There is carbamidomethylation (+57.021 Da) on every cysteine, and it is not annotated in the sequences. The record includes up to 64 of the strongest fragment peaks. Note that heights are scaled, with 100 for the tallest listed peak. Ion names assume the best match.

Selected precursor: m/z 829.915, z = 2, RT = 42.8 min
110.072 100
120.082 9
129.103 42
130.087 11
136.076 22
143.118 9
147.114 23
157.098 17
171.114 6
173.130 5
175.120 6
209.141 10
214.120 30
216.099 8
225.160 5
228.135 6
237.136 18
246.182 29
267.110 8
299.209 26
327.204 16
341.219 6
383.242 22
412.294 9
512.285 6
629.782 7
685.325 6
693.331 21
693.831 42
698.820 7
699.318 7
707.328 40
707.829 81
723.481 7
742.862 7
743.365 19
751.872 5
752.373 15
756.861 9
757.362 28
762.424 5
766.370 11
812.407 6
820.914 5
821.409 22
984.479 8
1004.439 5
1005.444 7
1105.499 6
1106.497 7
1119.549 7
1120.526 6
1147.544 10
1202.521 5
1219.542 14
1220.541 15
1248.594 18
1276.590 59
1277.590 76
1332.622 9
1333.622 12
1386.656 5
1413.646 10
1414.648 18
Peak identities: no ion series assigned
Rank 1: unassigned
Neutral mass: 1657.815 Da

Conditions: organism=Homo sapiens. The enzyme used for digestion was trypsin. Fragment spectra were generated by HCD and measured on Q Exactive.